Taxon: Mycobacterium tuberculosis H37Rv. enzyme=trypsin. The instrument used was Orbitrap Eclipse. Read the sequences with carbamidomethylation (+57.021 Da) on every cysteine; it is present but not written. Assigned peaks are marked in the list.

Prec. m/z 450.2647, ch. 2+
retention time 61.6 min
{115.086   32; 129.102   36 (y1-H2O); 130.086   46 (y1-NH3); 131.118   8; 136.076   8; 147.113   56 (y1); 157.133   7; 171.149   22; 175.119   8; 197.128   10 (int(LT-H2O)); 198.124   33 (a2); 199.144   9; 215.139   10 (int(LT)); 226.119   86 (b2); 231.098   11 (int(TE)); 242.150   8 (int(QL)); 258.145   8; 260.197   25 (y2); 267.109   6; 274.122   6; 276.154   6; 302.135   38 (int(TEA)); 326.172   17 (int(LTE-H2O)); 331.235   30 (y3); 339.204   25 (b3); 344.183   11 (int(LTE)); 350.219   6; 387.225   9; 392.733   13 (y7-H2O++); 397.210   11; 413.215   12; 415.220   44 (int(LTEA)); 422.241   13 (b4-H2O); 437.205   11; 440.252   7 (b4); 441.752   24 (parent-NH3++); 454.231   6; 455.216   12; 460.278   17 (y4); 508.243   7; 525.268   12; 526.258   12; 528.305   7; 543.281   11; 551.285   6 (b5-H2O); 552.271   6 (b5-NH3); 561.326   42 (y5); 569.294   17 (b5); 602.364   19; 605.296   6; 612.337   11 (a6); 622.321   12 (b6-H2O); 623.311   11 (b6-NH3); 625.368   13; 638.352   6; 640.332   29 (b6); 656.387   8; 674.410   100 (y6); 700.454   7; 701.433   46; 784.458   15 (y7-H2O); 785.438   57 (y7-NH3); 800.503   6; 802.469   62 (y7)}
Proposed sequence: PQLTEAIK
Conf.: 99%
Alternative assignments: none in contention
Elemental formula: C40H70N10O13; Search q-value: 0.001; From protein: Electron transfer flavoprotein subunit alpha (etfA, P9WNG9); Residues: 307-314; Measured neutral mass: 898.515 Da; Cleavage: one end was not made by the enzyme; Order taken from the database: none